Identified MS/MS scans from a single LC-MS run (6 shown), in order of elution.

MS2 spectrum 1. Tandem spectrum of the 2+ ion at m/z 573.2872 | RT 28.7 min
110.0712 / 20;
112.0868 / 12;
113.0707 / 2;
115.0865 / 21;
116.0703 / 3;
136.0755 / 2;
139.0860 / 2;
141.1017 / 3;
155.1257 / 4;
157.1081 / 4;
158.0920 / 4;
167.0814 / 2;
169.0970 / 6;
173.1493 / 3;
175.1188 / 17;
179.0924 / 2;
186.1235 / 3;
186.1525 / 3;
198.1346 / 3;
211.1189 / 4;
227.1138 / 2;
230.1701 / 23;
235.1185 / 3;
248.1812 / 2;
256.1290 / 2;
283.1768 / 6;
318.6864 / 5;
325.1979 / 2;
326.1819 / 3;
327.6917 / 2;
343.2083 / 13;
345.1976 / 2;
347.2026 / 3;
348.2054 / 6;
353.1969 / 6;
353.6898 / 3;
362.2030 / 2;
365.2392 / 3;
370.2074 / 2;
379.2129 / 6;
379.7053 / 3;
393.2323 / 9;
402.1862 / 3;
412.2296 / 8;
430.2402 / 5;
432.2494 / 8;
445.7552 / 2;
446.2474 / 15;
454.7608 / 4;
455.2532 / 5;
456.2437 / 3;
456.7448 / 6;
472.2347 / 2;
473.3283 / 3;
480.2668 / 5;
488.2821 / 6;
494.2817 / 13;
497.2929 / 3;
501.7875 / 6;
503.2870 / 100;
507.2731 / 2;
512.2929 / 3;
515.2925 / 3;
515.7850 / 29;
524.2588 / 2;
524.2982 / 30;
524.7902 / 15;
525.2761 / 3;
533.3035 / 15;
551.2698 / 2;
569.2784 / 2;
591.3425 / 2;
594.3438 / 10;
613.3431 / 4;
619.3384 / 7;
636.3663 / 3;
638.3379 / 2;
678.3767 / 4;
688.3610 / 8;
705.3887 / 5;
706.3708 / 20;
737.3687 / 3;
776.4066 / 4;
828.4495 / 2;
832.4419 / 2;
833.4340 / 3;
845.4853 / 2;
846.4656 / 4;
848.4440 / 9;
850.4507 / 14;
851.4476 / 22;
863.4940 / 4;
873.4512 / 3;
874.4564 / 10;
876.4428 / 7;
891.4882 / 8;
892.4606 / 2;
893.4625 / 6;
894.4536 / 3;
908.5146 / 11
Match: [TMT6plex]-YSRS[Phospho]PAR (90%)
Modified residues: a TMT 6/10/11-plex tag on the N-terminus and phosphorylation on S4 | Share of listed intensity explained: 22% | Protein match: CLK4-associating serine/arginine rich protein (CLASRP, Q8N2M8) | Organism: Homo sapiens | Observed mass: 1144.560 Da | Residues whose order the peaks leave open: P5-A6
Interpreted peaks:
mz,ion
112.0868,imm. R-NH3
136.0755,imm. Y
157.1081,y1-H2O
158.0920,y1-NH3
175.1188,y1
230.1701,whole tag
325.1979,y3-H2O
326.1819,y3-NH3
343.2083,y3
353.1969,b4-H3PO4^2
365.2392,a1
393.2323,b1
402.1862,b4^2
412.2296,y4-H3PO4
480.2668,b2
524.2982,prec-H3PO4^2
619.3384,b3-NH3
636.3663,b3
705.3887,b4-H3PO4

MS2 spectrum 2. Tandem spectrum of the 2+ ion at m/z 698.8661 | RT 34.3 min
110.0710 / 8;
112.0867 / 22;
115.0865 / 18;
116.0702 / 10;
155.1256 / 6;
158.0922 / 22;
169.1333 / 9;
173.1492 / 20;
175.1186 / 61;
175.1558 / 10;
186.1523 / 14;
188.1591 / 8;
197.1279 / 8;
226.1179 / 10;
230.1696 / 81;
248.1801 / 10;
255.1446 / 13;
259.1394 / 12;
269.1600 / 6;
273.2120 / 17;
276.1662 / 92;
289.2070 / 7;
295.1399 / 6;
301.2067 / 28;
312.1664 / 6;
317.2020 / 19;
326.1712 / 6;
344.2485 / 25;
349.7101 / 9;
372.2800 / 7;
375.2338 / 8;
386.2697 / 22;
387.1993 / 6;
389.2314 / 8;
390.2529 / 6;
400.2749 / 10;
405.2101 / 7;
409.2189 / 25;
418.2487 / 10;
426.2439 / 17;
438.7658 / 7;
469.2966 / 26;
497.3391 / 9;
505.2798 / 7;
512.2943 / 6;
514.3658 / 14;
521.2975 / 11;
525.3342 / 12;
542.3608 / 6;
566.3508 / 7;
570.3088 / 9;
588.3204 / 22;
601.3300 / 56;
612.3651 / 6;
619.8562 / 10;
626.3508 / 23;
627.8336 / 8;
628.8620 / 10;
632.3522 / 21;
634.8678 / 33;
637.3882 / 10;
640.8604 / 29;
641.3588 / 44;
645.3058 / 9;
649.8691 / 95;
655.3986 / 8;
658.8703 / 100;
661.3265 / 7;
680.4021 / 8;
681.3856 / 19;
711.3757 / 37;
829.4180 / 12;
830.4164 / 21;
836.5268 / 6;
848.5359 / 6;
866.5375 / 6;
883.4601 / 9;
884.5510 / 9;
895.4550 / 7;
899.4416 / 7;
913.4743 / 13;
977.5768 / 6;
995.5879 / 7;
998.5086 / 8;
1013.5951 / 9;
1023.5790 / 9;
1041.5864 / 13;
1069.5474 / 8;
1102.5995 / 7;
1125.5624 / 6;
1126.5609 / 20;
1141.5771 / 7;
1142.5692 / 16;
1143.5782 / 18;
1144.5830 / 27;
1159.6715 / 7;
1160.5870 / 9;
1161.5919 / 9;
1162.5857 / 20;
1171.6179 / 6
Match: [TMT6plex]-RGVSS[Phospho]PVETR (85%)
Modified residues: a TMT 6/10/11-plex tag on the N-terminus and phosphorylation on S5 | Share of listed intensity explained: 33% | Protein match: Protein bicaudal D homolog 1 (BICD1, Q96G01) | Organism: Homo sapiens | Observed mass: 1395.718 Da | Residues whose order the peaks leave open: G2-V3, S4-S5, P6-V7
Interpreted peaks:
mz,ion
112.0867,imm. R-NH3
158.0922,y1-NH3
175.1186,y1
230.1696,whole tag
259.1394,y2-NH3
276.1662,y2
326.1712,int(PVE)
349.7101,b5-H3PO4^2
386.2697,b1
387.1993,y3-H2O
405.2101,y3
512.2943,b8-H3PO4^2
514.3658,a3
525.3342,b3-NH3
542.3608,b3
601.3300,y5
612.3651,b4-NH3
649.8691,prec-H3PO4^2
913.4743,y9-H3PO4
1023.5790,b8-H3PO4

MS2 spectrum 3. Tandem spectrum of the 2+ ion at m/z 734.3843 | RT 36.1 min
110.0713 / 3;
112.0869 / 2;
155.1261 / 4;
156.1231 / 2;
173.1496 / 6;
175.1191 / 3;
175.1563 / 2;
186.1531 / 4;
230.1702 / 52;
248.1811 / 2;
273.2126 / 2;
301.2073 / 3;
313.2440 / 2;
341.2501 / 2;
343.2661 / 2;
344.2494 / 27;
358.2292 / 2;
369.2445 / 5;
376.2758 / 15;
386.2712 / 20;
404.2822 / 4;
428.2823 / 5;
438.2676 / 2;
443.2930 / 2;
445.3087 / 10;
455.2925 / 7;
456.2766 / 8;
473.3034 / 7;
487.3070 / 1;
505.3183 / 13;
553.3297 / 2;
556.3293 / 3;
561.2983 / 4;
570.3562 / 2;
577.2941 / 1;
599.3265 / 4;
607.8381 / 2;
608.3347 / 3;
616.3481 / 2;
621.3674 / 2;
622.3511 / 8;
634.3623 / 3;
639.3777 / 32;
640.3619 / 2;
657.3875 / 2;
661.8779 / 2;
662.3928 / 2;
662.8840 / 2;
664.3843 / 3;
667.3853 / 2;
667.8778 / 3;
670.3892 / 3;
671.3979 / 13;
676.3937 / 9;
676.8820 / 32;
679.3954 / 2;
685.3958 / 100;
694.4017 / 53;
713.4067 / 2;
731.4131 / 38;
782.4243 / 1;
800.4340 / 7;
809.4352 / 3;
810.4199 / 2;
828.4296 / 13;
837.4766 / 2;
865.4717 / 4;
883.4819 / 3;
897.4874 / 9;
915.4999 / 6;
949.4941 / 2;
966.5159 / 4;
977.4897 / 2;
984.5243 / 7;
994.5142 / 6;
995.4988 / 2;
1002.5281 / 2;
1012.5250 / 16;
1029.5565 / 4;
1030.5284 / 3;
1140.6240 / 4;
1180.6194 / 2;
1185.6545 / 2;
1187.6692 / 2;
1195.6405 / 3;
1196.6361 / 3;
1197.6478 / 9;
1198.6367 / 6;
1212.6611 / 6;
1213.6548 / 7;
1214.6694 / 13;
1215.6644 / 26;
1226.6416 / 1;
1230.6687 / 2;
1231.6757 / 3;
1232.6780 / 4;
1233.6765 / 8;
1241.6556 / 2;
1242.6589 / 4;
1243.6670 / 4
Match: [TMT6plex]-RSPS[Phospho]PEEK[TMT6plex] (99%)
Modified residues: a TMT 6/10/11-plex tag on the N-terminus, phosphorylation on S4 and a TMT 6/10/11-plex tag on K8 | Share of listed intensity explained: 46% | Protein match: DnaJ homolog subfamily B member 2 (DNAJB2, P25686) | Organism: Homo sapiens | Observed mass: 1466.754 Da | Residues whose order the peaks leave open: none
Interpreted peaks:
mz,ion
112.0869,imm. R-NH3
230.1702,whole tag
376.2758,y1
386.2712,b1
445.3087,a2
455.2925,b2-H2O
456.2766,b2-NH3
473.3034,b2
487.3070,y2-H2O
505.3183,y2
553.3297,b3-NH3
570.3562,b3
616.3481,y3-H2O
634.3623,y3
639.3777,b4-H3PO4
685.3958,prec-H3PO4^2
713.4067,y4-H2O
731.4131,y4
800.4340,y5-H3PO4
865.4717,b6-H3PO4
897.4874,y6-H3PO4
984.5243,y7-H3PO4
994.5142,b7-H3PO4

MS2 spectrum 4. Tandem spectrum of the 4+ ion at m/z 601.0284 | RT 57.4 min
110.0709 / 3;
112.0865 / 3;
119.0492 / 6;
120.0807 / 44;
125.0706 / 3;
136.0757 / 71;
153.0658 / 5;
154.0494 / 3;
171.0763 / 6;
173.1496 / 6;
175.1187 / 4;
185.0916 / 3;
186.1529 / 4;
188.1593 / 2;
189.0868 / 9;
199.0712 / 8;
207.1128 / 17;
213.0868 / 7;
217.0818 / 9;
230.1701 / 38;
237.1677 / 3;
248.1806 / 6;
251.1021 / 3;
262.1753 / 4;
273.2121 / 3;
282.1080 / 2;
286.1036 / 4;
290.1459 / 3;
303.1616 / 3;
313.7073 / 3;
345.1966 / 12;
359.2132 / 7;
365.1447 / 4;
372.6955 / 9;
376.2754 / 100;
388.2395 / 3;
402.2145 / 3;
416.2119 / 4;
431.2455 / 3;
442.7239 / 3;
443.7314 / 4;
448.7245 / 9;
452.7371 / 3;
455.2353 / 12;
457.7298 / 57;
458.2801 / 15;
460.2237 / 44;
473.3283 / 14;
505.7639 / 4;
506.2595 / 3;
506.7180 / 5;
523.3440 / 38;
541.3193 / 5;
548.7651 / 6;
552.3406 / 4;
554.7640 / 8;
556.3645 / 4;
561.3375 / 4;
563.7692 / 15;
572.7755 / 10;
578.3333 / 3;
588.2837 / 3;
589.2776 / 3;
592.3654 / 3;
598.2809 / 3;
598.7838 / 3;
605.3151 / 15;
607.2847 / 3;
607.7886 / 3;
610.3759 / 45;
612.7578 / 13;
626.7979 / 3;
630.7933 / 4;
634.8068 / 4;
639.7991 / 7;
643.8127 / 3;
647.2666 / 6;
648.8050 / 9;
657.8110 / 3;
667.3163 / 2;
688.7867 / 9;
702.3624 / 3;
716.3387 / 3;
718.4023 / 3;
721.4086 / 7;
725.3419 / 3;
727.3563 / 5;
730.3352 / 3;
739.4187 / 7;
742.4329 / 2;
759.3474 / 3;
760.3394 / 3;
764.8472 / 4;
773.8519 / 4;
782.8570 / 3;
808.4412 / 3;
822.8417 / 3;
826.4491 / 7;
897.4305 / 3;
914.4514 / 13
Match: [TMT6plex]-DDQRST[Phospho]PDSTYSESFK[TMT6plex] (90%) / [TMT6plex]-DDQRS[Phospho]TPDSTYSESFK[TMT6plex] (5%)
Same sequence; the site is what is uncertain.
Modified residues: a TMT 6/10/11-plex tag on the N-terminus, phosphorylation on T6 and a TMT 6/10/11-plex tag on K16 | Share of listed intensity explained: 67% | Protein match: Grainyhead-like protein 2 homolog (GRHL2, Q6ISB3) | Organism: Homo sapiens | Observed mass: 2400.084 Da | Residues whose order the peaks leave open: P7-D8, S9-Y11
Interpreted peaks, assuming the first:
mz,ion
112.0865,imm. R-NH3
120.0807,imm. F
136.0757,imm. Y
171.0763,int(ST-H2O)
185.0916,int(PD-CO)
189.0868,int(ST)
199.0712,int(SE-H2O)
213.0868,int(PD)
217.0818,int(SE)
230.1701,whole tag
251.1021,int(YS)
262.1753,y2^2
345.1966,b1
372.6955,b4^2
376.2754,y1
416.2119,b5^2
457.7298,b6-H3PO4^2
460.2237,b2
506.2595,b7-H3PO4^2
506.7180,b6^2
523.3440,y2
563.7692,b8-H3PO4^2
588.2837,b3
592.3654,y3-H2O
607.2847,b9-H3PO4^2
607.7886,b9-H3PO4^2+i
610.3759,y3
612.7578,b8^2
647.2666,b9-H2O^2
657.8110,b10-H3PO4^2
721.4086,y4-H2O
727.3563,b4-NH3
739.4187,y4
782.8570,b12-H3PO4^2
808.4412,y5-H2O
822.8417,b12-H2O^2
826.4491,y5
914.4514,b6-H3PO4

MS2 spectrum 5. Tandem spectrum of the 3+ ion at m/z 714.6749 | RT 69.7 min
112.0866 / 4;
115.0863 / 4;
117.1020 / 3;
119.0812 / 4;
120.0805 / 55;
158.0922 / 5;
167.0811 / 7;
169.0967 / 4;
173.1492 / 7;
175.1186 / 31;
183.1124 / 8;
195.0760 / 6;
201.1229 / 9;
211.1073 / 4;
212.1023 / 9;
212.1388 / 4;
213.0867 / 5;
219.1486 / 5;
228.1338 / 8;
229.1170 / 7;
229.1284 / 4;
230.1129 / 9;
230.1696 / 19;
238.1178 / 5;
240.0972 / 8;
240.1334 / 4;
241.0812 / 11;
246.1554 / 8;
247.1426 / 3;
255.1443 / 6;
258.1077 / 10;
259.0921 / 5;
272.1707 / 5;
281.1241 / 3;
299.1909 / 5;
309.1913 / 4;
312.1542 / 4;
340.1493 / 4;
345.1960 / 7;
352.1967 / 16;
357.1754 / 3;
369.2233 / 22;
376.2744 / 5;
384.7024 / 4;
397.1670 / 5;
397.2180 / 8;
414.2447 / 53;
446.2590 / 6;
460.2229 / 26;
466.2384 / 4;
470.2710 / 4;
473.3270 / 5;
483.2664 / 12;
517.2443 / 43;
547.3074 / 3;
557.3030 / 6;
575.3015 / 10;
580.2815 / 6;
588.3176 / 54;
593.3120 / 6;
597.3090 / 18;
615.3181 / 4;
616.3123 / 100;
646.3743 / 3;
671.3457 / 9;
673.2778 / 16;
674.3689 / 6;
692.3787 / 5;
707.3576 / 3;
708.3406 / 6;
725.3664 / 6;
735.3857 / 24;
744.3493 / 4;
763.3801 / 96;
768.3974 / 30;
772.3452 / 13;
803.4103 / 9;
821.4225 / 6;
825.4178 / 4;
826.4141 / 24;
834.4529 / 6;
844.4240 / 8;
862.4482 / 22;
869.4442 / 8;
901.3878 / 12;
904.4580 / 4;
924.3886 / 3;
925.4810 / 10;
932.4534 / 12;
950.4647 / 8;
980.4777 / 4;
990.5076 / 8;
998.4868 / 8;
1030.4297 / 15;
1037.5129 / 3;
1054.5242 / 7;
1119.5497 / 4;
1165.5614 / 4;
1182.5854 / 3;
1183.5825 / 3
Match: [TMT6plex]-DDGVFVQEVTQNS[Phospho]PAAR (98%)
Modified residues: a TMT 6/10/11-plex tag on the N-terminus and phosphorylation on S13 | Share of listed intensity explained: 65% | Protein match: Neuroblast differentiation-associated protein AHNAK (AHNAK, Q09666) | Organism: Homo sapiens | Observed mass: 2141.003 Da | Residues whose order the peaks leave open: T10-S13, P14-A15
Interpreted peaks:
mz,ion
112.0866,imm. R-NH3
120.0805,imm. F
158.0922,y1-NH3
169.0967,int(PA)
175.1186,y1
183.1124,int(VT-H2O)
201.1229,int(VT)
211.1073,int(EV-H2O)
212.1023,int(TQ-H2O)
219.1486,int(VF-CO)
228.1338,int(VQ)
229.1170,int(EV)
229.1284,y2-NH3
230.1129,int(TQ)
230.1696,whole tag
240.0972,int(QE-H2O)
240.1334,int(PAA)
246.1554,y2
247.1426,int(VF)
258.1077,int(QE)
345.1960,b1
357.1754,int(VQE)
397.2180,y4-NH3
414.2447,y4
460.2229,b2
483.2664,y5-H3PO4
517.2443,b3
588.3176,a4
597.3090,y6-H3PO4
616.3123,b4
725.3664,y7-H3PO4
735.3857,a5
763.3801,b5
826.4141,y8-H3PO4
834.4529,a6
862.4482,b6
924.3886,y8
925.4810,y9-H3PO4
990.5076,b7
1054.5242,y10-H3PO4
1119.5497,b8
1182.5854,y11-H3PO4
1183.5825,y11-H3PO4+i

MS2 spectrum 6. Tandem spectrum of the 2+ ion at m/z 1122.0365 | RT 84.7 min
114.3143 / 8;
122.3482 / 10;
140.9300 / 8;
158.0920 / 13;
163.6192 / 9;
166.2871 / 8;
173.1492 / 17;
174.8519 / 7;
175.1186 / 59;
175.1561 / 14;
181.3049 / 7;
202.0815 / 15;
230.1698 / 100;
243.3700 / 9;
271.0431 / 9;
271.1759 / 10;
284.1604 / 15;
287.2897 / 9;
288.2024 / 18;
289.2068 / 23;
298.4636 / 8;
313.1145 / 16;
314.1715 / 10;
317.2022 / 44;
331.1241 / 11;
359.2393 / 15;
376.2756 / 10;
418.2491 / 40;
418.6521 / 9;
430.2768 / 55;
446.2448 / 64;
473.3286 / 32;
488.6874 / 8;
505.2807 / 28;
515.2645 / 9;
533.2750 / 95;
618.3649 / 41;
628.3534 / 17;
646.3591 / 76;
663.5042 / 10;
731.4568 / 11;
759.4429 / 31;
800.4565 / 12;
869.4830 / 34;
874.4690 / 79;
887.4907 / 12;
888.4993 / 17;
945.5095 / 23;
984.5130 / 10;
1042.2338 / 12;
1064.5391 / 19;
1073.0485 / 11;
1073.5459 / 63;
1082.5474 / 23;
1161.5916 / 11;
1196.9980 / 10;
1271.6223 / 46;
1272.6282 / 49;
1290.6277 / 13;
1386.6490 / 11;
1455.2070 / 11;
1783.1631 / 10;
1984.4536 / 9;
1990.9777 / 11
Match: [TMT6plex]-SESLIDASEDS[Phospho]QLEAAIR (85%) / [TMT6plex]-SESLIDAS[Phospho]EDSQLEAAIR (10%)
Same sequence; the site is what is uncertain.
Modified residues: a TMT 6/10/11-plex tag on the N-terminus and phosphorylation on S11 | Share of listed intensity explained: 69% | Protein match: UBX domain-containing protein 7 (UBXN7, O94888) | Organism: Homo sapiens | Observed mass: 2242.058 Da | Residues whose order the peaks leave open: S8-E9, D10-S11, Q12-E14
Interpreted peaks, assuming the first:
mz,ion
158.0920,y1-NH3
175.1186,y1
230.1698,whole tag
271.1759,y2-NH3
288.2024,y2
289.2068,a1
314.1715,int(LEA)
317.2022,b1
359.2393,y3
418.2491,a2
430.2768,y4
446.2448,b2
505.2807,a3
515.2645,b3-H2O
533.2750,b3
618.3649,a4
628.3534,b4-H2O
646.3591,b4
759.4429,b5
800.4565,y7
869.4830,y8-H3PO4
874.4690,b6
945.5095,b7
984.5130,y9-H3PO4
1073.0485,prec-H3PO4^2
1161.5916,b9
1271.6223,y12-H3PO4
1272.6282,y12-H3PO4+i
1386.6490,y13-H3PO4

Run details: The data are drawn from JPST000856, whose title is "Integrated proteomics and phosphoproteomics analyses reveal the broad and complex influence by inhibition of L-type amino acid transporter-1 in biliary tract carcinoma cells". Species sampled: Homo sapiens. Recorded for this sample: strain: HuCCT1; material: biliary tract cancer cells; extract: IMAC phosphopeptide enrichment. The proteins had been digested by trypsin. Instrument of acquisition: Q Exactive.